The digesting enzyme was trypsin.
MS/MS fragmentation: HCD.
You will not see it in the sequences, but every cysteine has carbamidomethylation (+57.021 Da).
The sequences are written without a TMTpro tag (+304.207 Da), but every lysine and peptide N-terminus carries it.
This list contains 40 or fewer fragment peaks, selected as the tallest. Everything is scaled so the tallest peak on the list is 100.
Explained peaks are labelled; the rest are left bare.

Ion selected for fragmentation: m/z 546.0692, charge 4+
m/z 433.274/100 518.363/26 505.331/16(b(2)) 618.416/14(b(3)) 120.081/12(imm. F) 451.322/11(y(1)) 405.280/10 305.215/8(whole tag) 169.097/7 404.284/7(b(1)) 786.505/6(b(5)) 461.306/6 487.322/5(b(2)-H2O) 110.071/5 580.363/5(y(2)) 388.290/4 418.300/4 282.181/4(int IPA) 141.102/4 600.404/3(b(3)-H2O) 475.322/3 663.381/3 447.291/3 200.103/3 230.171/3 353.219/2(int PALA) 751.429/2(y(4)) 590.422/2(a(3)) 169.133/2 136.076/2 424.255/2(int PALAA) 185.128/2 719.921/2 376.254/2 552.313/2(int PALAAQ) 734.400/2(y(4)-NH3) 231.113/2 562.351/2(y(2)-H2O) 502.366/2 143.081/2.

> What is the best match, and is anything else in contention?
VTIPALAAQFNGNEK (prob. 99%)